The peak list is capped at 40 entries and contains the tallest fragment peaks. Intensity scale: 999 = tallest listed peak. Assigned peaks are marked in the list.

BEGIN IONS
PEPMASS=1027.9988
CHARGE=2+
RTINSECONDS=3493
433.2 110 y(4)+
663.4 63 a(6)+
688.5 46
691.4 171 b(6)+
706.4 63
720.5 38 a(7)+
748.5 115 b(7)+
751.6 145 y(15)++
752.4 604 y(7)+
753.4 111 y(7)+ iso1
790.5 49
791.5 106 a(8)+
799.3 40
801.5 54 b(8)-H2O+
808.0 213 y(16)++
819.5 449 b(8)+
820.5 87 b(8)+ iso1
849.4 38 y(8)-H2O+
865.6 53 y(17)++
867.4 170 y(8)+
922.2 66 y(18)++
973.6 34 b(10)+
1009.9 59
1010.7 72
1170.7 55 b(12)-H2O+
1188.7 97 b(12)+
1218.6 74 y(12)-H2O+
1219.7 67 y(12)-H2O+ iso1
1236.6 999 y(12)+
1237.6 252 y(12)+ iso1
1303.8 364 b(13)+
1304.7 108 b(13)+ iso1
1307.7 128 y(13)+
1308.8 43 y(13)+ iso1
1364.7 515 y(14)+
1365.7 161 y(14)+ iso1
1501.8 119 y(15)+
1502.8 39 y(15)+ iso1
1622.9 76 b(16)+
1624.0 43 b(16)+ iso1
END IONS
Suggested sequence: VLLDLHGAPGSQN(+0.98)GFDNSGR (98%)
Matched intensity: 95%
Backbone bonds with an ion: 11 of 19
Observed mass: 2053.983 Da

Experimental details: Digestion: trypsin. These are CID spectra acquired on LTQ Orbitrap Elite. MS2 resolution: low (0.5 m/z tolerance).